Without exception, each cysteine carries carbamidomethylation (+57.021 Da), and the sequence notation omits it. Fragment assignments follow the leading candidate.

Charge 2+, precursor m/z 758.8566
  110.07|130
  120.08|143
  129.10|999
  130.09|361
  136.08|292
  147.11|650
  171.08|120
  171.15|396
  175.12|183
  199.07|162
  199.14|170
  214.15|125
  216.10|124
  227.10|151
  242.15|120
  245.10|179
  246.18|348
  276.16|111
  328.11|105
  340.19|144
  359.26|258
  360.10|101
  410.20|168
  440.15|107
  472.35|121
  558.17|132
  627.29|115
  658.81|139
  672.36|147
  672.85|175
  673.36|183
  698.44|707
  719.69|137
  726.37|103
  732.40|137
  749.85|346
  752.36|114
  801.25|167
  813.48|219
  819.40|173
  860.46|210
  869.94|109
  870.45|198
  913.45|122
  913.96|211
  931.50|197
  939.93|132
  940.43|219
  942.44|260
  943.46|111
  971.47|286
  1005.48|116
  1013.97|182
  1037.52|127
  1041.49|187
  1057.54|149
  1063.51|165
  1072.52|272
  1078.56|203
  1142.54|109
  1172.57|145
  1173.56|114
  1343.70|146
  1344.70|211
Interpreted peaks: 129.10 = y1-18, 698.44 = y6, 147.11 = y1, 130.09 = y1-17, 246.18 = y2, 749.85 = precursor-18(2+), 359.26 = y3, 801.25 = b7-18, 199.07 = b2-17, 1057.54 = y9, 1172.57 = y10, 340.19 = internal-PEI, 558.17 = b5-17, 216.10 = b2, 472.35 = y4, 328.11 = b3-17, 360.10 = internal-EDD
Candidate sequences:
1. QSEDDEDPEIIVK	99%
Modified residues: none | Formula: C63H101N15O28 | Mass error: +3.0 ppm | Share of listed intensity explained: 39% | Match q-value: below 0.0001 | Order taken from the database: Q1-S2, D5-D7, P8-E9

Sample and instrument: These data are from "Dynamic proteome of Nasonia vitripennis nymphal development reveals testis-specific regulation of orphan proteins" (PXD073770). The biological source of the sample is Nasonia vitripennis. Proteins were cut into peptides with trypsin. Data were collected on Q Exactive HF.